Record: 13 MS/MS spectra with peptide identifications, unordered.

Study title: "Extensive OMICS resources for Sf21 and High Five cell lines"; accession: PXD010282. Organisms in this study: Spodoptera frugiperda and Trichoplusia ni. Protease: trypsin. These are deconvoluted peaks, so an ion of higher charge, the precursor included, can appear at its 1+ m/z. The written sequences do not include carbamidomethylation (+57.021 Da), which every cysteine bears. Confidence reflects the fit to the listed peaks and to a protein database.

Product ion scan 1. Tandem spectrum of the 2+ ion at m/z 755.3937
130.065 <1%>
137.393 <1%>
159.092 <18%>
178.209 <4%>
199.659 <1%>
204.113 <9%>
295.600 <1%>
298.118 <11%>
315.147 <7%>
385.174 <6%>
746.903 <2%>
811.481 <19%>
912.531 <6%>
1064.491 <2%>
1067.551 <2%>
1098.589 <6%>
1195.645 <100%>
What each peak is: 811.481 = y7; 912.531 = y8 +T; 1098.589 = y10 +GE; 1195.645 = y11 +P; 315.147 = b2 +WQ; 298.118 = b2-NH3; 385.174 = internal PGET; 159.092 = W immonium
Peptide matches:
  WQPGETPSQVRPK: strong
Modified residues: none | Formula: C67H104N20O20 | Residues the ladder does not order: W1-Q2, G4-E5, P7-K13

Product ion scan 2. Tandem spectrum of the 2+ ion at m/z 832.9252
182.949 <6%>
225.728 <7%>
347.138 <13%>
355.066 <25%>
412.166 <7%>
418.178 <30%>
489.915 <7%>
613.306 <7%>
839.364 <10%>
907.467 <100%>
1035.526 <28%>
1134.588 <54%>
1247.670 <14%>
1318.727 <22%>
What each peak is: 907.467 = y8; 1035.526 = y9 +Q; 1134.588 = y10 +V; 1247.670 = y11 +I; 1318.727 = y12 +A; 347.138 = b3 +NTM; 418.178 = b4 +A; 613.306 = b6-NH3
Peptide matches:
  NTMAIVQPGAESYRK: strong
Modified residues: none | Formula: C71H117N21O23S | Protein: Membrane-associated protein Hem (LOC113500624, A0A7E5W9A4) | Species: Trichoplusia ni | Residues the ladder does not order: N1-M3, P8-K15

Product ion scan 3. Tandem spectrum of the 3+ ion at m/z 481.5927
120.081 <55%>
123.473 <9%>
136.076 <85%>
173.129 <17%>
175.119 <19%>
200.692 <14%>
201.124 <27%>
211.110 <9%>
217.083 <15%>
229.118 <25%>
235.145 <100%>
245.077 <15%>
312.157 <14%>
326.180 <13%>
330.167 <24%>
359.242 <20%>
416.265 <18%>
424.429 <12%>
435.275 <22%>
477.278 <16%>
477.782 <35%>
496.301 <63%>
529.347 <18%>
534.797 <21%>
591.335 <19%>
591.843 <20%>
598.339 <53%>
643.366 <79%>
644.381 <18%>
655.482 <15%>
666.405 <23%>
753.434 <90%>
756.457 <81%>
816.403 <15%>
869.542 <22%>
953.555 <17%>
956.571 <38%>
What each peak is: 175.119 = y1 +R; 359.242 = y3 +AL; 496.301 = y4 +H; 643.366 = y5 +F; 756.457 = y6 +L; 869.542 = y7 +L; 435.275 = y7²⁺; 956.571 = y8 +S; 229.118 = b2 +ID; 534.797 = y9-NH3²⁺; 211.110 = b2-H2O; 201.124 = a2; 330.167 = a3; 217.083 = internal ES; 245.077 = internal DE; 120.081 = F immonium
Peptide matches:
  IDEESLLFHALR: very strong
Modified residues: none | Formula: C65H103N17O20 | Protein: Neuralized-like protein 4 isoform X1 (LOC113496207, A0A7E5VS25) | Species: Trichoplusia ni | Residues the ladder does not order: I1-D2, A10-L11

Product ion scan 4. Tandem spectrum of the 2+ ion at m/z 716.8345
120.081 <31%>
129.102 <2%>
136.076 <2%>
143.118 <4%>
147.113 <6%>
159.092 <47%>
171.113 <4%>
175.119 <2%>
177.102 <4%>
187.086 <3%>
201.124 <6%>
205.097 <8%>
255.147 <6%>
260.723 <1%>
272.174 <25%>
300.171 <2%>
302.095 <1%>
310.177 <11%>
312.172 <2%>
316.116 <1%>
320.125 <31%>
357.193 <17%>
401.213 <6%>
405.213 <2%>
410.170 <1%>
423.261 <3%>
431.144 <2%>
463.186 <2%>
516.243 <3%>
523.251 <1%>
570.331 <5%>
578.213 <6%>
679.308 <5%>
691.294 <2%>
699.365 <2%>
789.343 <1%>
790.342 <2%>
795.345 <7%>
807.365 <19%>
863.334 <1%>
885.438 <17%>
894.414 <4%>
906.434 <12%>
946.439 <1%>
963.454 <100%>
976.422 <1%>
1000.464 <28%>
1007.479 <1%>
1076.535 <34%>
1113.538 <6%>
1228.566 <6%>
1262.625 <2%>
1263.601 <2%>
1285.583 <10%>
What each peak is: 147.113 = y1 +K; 310.177 = y2 +Y; 423.261 = y3 +I; 570.331 = y4 +F; 699.365 = y5 +E; 885.438 = y7 +GE; 1000.464 = y8 +D; 1113.538 = y9 +L; 1228.566 = y10 +D; 1285.583 = y11 +G; 205.097 = b2 +FG; 320.125 = b3 +D; 863.334 = b8; 129.102 = y1-H2O; 187.086 = b2-H2O; 177.102 = a2; 302.095 = internal DGE; 316.116 = internal GEE; 431.144 = internal DGEE; 463.186 = internal GEEF; 120.081 = F immonium; 136.076 = Y immonium
Peptide matches:
  FGDLDGEEFIYK: very strong
Modified residues: none | Formula: C67H93N13O22 | Protein: Dedicator of cytokinesis protein 7 isoform X1 (LOC113501546, A0A7E5WCS8) | Species: Trichoplusia ni | Residues the ladder does not order: G6-E7

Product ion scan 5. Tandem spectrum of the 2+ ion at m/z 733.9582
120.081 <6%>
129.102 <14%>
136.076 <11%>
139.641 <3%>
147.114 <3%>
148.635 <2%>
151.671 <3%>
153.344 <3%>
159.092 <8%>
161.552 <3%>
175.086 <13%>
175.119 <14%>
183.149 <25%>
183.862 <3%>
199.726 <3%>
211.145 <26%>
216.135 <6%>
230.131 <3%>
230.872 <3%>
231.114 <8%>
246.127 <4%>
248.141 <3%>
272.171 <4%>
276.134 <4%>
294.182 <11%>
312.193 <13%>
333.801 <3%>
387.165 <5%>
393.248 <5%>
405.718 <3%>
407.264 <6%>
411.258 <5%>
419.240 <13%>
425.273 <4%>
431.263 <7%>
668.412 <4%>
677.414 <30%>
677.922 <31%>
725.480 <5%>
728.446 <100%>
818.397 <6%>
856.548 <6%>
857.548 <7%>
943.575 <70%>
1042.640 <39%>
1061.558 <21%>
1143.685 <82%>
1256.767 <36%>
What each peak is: 175.119 = y1 +R; 419.240 = y3 +PF; 728.446 = y6 +PIV; 856.548 = y7 +K; 943.575 = y8 +S; 1042.640 = y9 +V; 1143.685 = y10 +T; 1256.767 = y11 +I; 677.414 = y12²⁺ +P; 211.145 = b2 +IP; 425.273 = b4 +IT; 668.412 = y12-H2O²⁺; 407.264 = b4-H2O; 183.149 = a2; 216.135 = internal SK; 294.182 = internal PIT-H2O; 312.193 = internal PIT; 411.258 = internal PITV; 120.081 = F immonium; 857.548 = y7 iso1
Peptide matches:
  IPITVSKPIVPFR: very strong
Modified residues: none | Formula: C71H119N17O16 | Protein: Ribosome assembly protein 1 (LOC113503609, A0A7E5WLA0) | Species: Trichoplusia ni | Residues the ladder does not order: P8-V10, P11-F12

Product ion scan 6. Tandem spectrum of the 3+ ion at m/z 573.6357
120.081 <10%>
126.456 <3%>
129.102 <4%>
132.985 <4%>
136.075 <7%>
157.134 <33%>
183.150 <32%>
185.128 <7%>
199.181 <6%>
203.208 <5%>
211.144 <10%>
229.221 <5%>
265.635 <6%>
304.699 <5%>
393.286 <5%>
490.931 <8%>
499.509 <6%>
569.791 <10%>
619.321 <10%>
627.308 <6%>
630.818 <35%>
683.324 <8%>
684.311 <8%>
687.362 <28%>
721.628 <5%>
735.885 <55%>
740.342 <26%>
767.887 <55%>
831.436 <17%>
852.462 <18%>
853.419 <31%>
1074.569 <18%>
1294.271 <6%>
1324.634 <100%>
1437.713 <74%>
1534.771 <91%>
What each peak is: 683.324 = y5; 569.791 = y9²⁺; 627.308 = y10²⁺ +D; 1324.634 = y11 +A; 1437.713 = y12 +L; 1534.771 = y13 +P; 767.887 = y13²⁺; 185.128 = b2 +AL; 619.321 = y5-CH4SO; 1074.569 = y9-CH4SO; 735.885 = y13-CH4SO²⁺; 157.134 = a2; 183.150 = internal LP-CO; 211.144 = internal LP; 136.075 = Y immonium
Peptide matches:
  ALPLADALRDPYTM[Oxidation]R: strong
Modified residues: oxidation on M14 | Formula: C75H123N21O23S | Protein: phosphorylase kinase (LOC113503033, A0A7E5WKH3) | Species: Trichoplusia ni | Residues the ladder does not order: A1-L2, A7-D10, P11-R15

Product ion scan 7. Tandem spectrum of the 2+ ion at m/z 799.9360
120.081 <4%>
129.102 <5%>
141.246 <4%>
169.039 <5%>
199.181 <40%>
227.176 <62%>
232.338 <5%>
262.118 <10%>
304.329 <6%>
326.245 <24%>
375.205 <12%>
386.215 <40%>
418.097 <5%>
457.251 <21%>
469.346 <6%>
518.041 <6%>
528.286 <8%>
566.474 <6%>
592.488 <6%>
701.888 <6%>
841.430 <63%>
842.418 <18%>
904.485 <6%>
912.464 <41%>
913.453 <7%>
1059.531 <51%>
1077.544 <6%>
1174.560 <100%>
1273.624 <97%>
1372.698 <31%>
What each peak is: 386.215 = y3 +PNR; 457.251 = y4 +A; 528.286 = y5 +A; 841.430 = y8 +GQQ; 912.464 = y9 +A; 1059.531 = y10 +F; 1174.560 = y11 +D; 1273.624 = y12 +V; 1372.698 = y13 +V; 227.176 = b2 +IL; 326.245 = b3 +V; 199.181 = a2; 120.081 = F immonium
Peptide matches:
  ILVVDFAGQQAAPNR: very strong
Modified residues: none | Formula: C71H115N21O21 | Protein: Regulator of G-protein signaling loco isoform X1 (LOC113502048, A0A7E5WEV4) | Species: Trichoplusia ni | Residues the ladder does not order: G8-Q10, P13-R15

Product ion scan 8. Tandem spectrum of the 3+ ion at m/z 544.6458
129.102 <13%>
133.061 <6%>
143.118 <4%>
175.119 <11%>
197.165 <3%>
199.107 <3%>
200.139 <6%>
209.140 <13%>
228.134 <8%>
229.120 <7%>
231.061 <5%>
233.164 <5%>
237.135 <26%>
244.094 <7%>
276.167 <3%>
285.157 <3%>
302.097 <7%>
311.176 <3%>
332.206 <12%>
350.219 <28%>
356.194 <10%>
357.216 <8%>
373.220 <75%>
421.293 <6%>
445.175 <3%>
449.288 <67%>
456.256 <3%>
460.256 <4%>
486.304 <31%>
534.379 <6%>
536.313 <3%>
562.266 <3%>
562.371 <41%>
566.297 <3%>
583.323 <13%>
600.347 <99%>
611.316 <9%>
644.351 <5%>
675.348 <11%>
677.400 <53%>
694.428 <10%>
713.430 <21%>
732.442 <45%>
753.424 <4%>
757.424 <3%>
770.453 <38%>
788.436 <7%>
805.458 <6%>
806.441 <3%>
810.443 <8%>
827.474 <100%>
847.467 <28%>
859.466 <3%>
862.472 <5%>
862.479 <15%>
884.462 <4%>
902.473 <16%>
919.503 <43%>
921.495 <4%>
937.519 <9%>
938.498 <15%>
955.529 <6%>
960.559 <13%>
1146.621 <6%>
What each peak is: 175.119 = y1 +R; 276.167 = y2 +T; 373.220 = y3 +P; 486.304 = y4 +L; 600.347 = y5 +N; 713.430 = y6 +L; 357.216 = y6²⁺; 770.453 = y7 +G; 827.474 = y8 +G; 955.529 = y9 +Q; 237.135 = b2 +HV; 350.219 = b3 +I; 449.288 = b4 +V; 562.371 = b5 +L; 677.400 = b6 +D; 805.458 = b7 +Q; 862.479 = b8 +G; 919.503 = b9 +G; 460.256 = b9²⁺; 1146.621 = b11 +LN; 356.194 = y3-NH3; 583.323 = y5-NH3; 753.424 = y7-NH3; 810.443 = y8-NH3; 937.519 = y9-H2O; 938.498 = y9-NH3; 332.206 = b3-H2O; 788.436 = b7-NH3; 902.473 = b9-NH3; 209.140 = a2; 421.293 = a4; 534.379 = a5; 199.107 = internal PT; 200.139 = internal LN-CO; 228.134 = internal LN; 229.120 = internal LD; 244.094 = internal DQ; 285.157 = internal GLN
Peptide matches:
  HVIVLDQGGLNLPTR: very strong
Modified residues: none | Formula: C72H122N22O21 | Residues the ladder does not order: H1-V2

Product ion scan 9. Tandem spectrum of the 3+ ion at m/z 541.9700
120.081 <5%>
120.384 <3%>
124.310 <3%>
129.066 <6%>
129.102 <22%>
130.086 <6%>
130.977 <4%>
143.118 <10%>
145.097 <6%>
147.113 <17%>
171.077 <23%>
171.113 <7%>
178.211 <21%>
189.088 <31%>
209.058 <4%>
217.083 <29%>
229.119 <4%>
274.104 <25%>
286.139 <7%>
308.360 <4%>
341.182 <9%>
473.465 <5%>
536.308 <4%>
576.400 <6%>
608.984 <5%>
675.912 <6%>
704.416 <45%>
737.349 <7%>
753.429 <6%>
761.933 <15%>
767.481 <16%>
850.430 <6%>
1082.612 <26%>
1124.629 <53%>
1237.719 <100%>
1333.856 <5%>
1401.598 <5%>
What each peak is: 147.113 = y1 +K; 767.481 = y6; 1124.629 = y9 +DEL; 1237.719 = y10 +L; 675.912 = y11²⁺ +I; 704.416 = y12²⁺ +G; 761.933 = y13²⁺ +D; 217.083 = b2 +TD; 274.104 = b3 +G; 129.102 = y1-H2O; 130.086 = y1-NH3; 753.429 = y13-NH3²⁺; 189.088 = a2; 143.118 = internal GI-CO; 171.113 = internal GI; 229.119 = internal LD; 286.139 = internal DGI
Peptide matches:
  TDGILDELHEILKK: very strong
Modified residues: none | Formula: C72H122N18O24 | Protein: DNA repair protein RAD50 (LOC113498435, A0A7E5W0S4) | Species: Trichoplusia ni | Residues the ladder does not order: D6-L8, H9-K13

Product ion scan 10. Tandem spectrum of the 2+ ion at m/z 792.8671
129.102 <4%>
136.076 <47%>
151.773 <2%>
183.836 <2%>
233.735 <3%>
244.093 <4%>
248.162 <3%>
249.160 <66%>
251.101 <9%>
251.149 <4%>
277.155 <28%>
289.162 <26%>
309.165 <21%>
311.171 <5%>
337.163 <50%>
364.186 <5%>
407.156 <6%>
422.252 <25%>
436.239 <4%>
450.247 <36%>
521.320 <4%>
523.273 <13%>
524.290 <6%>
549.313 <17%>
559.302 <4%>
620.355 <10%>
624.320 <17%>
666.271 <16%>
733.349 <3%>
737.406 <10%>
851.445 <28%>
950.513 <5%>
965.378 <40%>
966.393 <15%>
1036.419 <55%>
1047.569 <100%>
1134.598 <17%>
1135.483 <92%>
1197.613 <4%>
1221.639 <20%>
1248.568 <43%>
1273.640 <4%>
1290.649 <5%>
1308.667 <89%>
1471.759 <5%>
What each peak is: 289.162 = y2 +NR; 666.271 = y5 +MMD; 965.378 = y8 +PSD; 1036.419 = y9 +A; 1135.483 = y10 +V; 1248.568 = y11 +I; 337.163 = b4; 450.247 = b5 +I; 549.313 = b6 +V; 620.355 = b7 +A; 309.165 = a4; 422.252 = a5; 521.320 = a6
Peptide matches:
  AGAHIVAPSDMMDNR: strong
Modified residues: none | Formula: C64H105N21O22S2 | Protein: Delta-aminolevulinic acid dehydratase (LOC113494620, A0A7E5VKM0) | Species: Trichoplusia ni | Residues the ladder does not order: A1-H4, P8-D10, M11-D13, N14-R15

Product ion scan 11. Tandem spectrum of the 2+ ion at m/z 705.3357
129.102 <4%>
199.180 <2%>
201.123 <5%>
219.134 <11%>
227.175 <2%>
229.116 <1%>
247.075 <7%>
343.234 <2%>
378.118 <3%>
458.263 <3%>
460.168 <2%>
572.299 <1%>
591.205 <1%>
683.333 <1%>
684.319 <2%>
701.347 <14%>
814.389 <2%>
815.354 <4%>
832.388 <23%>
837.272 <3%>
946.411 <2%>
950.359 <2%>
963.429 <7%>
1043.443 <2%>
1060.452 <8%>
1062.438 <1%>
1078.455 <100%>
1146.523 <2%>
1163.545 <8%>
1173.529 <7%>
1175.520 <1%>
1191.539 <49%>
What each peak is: 219.134 = y2 +LS; 343.234 = b3 +KLT; 458.263 = b4 +D; 572.299 = b5 +N; 701.347 = b6 +E; 832.388 = b7 +M; 963.429 = b8 +M; 1078.455 = b9 +D; 1191.539 = b10 +L; 201.123 = y2-H2O; 683.333 = b6-H2O; 684.319 = b6-NH3; 815.354 = b7-NH3; 1060.452 = b9-H2O; 1173.529 = b10-H2O; 1163.545 = a10; 199.180 = internal LL-CO; 227.175 = internal LL; 247.075 = internal MD; 378.118 = internal MMD; 460.168 = internal TDNE
Peptide matches:
  KLTDNEMMDLLS: very strong
Modified residues: none | Formula: C58H100N14O22S2 | Protein: SCY1-like protein 2 (LOC113500054, A0A7E5W7P2) | Species: Trichoplusia ni | Residues the ladder does not order: K1-T3, L11-S12

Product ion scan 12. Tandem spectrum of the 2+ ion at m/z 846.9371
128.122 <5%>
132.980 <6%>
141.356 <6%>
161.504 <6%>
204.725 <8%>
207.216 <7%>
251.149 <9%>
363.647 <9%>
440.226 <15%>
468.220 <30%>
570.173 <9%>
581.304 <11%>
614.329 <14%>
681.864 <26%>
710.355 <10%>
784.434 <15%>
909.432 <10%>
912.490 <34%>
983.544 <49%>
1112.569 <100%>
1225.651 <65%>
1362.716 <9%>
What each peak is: 614.329 = y6; 784.434 = y8 +GL; 912.490 = y10 +GA; 983.544 = y11 +A; 1112.569 = y12 +E; 1225.651 = y13 +L; 1362.716 = y14 +H; 681.864 = y14²⁺; 468.220 = b5; 581.304 = b6 +L; 710.355 = b7 +E; 909.432 = b10 +AGA; 440.226 = a5; 251.149 = internal HL
Peptide matches:
  TSAAHLEAGAGLPSSAPR: strong
Modified residues: none | Formula: C71H117N23O25 | Protein: Calcium channel flower (LOC113501107, A0A7E5WCP3) | Species: Trichoplusia ni | Residues the ladder does not order: T1-A4, G9-A10, G11-L12, P13-R18

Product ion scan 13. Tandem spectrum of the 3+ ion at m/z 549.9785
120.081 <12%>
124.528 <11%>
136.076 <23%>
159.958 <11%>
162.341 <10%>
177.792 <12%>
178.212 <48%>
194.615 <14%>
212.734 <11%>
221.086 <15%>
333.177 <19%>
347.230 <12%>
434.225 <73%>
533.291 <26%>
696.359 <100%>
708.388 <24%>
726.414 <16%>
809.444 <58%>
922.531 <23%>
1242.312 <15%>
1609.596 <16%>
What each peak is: 333.177 = y3 +ADK; 434.225 = y4 +T; 533.291 = y5 +V; 696.359 = y6 +Y; 809.444 = y7 +L; 922.531 = y8 +I; 726.414 = b7; 708.388 = b7-H2O; 136.076 = Y immonium
Peptide matches:
  LTEPLTAILYVTADK: strong
Modified residues: none | Formula: C76H126N16O24 | Protein: Uncharacterized protein KIAA2013 homolog (LOC113502841, A0A7E5WJR9) | Species: Trichoplusia ni | Residues the ladder does not order: L1-A7, A13-K15